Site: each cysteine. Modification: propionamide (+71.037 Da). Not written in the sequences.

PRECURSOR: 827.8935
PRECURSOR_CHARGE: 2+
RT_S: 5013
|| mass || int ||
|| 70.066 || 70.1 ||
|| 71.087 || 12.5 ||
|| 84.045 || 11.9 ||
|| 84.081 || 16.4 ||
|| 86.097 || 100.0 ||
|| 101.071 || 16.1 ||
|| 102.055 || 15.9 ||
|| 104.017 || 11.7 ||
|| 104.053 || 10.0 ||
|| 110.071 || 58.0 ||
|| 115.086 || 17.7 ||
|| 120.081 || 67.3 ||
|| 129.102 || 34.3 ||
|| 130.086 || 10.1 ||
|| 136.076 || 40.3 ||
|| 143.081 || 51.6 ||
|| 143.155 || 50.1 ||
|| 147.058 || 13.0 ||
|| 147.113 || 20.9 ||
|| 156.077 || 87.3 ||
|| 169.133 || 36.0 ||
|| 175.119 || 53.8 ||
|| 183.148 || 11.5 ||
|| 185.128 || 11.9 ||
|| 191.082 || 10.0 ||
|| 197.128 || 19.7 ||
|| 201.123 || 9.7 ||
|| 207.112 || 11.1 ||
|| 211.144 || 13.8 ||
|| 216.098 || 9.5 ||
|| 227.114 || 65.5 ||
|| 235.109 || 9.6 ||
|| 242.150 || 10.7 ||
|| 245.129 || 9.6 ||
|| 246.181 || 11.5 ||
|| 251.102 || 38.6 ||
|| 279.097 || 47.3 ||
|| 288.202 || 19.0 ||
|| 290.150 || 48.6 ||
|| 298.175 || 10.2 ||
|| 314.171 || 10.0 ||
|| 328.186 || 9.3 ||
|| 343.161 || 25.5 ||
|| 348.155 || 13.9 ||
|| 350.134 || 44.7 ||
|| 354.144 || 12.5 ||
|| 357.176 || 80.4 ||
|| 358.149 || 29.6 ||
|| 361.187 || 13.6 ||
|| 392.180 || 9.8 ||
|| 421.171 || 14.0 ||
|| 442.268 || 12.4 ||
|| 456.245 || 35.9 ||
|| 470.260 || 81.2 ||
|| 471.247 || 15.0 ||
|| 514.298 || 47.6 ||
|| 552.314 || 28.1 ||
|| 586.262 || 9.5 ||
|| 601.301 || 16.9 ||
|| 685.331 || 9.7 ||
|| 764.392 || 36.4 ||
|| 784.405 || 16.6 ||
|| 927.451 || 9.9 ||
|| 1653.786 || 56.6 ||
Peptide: [+43.0058]-VFAETHYPDIYTR
Certainty: moderate, 80%
Also possible: DYAAYNVLDDPELR at M+1 (very low, 5%)
The evidence is split between these peptides.
Neutral mass: 1653.772 Da
Annotation, assuming the first: 175.119: y1 | 552.314: y4 | 764.392: y6 | 927.451: y7 | 143.081: b1 | 290.150: b2 | 361.187: b3 | 115.086: a1 | 348.155: FAE internal | 392.180: DIY internal | 70.066: immonium P | 84.045: immonium E-H2O | 86.097: immonium L/I | 102.055: immonium E | 110.071: immonium H | 120.081: immonium F | 136.076: immonium Y

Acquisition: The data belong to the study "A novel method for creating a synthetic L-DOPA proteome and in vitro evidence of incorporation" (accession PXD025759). Sample source (organism): Homo sapiens. The sample: strain: SH-SY5Y; material: cell lysate tryptic digest (pooled, untreated cells); treatment: none (unconverted control digest); dose: none. Digested with trypsin. Spectra were acquired on Q Exactive.